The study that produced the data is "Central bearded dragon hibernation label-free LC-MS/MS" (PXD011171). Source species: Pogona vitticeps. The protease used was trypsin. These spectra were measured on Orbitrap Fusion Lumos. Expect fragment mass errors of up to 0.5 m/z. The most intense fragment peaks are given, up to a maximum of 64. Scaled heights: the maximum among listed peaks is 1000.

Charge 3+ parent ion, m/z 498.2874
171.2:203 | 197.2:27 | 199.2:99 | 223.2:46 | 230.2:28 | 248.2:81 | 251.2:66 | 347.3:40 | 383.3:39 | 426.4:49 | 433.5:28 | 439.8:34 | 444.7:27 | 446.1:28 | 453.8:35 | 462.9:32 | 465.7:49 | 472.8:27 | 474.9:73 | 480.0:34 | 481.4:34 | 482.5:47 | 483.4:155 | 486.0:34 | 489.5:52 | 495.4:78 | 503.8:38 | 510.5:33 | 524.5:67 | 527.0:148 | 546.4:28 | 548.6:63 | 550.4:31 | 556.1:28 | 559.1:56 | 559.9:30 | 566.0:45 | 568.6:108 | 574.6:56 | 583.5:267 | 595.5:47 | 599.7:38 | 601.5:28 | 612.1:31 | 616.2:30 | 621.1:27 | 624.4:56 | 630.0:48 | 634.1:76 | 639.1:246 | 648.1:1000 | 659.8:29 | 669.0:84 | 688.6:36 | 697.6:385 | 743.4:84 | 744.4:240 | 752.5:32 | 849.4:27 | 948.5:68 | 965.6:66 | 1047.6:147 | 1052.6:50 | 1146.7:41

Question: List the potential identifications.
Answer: VVELSPERHVVTK (99%)

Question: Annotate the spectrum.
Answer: {"y(2)": 248.2, "y(3)": 347.3, "y(8)": 965.6, "y(8)^2": 483.4, "y(9)": 1052.6, "y(9)^2": 527.0, "y(11)^2": 648.1, "y(12)^2": 697.6, "b(2)": 199.2, "b(9)": 1047.6, "b(10)": 1146.7, "y(2)-18": 230.2, "y(8)-17": 948.5, "y(11)-18^2": 639.1, "a(2)": 171.2, "y(10)^2 or y(5)": 583.5}